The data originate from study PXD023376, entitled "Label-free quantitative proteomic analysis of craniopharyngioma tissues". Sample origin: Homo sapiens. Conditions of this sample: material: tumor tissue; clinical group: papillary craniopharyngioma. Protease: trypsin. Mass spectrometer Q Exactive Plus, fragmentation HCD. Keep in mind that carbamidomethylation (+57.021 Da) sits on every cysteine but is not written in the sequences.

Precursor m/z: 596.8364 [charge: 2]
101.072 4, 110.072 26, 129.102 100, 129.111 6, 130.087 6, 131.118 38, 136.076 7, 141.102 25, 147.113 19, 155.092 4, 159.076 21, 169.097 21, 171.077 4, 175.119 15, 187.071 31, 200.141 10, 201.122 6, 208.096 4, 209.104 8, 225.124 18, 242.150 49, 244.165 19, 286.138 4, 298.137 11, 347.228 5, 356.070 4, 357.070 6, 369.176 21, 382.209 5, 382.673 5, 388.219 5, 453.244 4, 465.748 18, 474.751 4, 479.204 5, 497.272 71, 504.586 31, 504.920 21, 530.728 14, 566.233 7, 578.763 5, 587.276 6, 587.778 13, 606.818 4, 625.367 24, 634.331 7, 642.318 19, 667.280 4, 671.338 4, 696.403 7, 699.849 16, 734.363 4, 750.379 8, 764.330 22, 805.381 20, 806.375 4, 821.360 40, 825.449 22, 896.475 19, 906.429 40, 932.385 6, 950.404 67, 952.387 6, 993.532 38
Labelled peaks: y1 147.11, y2 244.17, y7 625.37, y8 696.40, y9 825.45, y10 896.48, y11 993.53, b2 200.14, b5 497.27, y1-H2O 129.10, y1-NH3 130.09, int(PAE) 298.14, int(PAEA) 369.18, int(PAAAA) 382.21
Proposed peptide: AKPAEAPAAAAPK
Confidence in the match: 0.99
Competing matches: none found
Modifications: none
Error: -2.5 ppm
Protein match: Dihydrolipoyllysine-residue succinyltransferase component of 2-oxoglutarate dehydrogenase complex, mitochondrial (DLST, P36957)
Residues: 153-165
Precursor neutral mass: 1191.658 Da
Order not shown by the fragments: A1-K2, P7-A11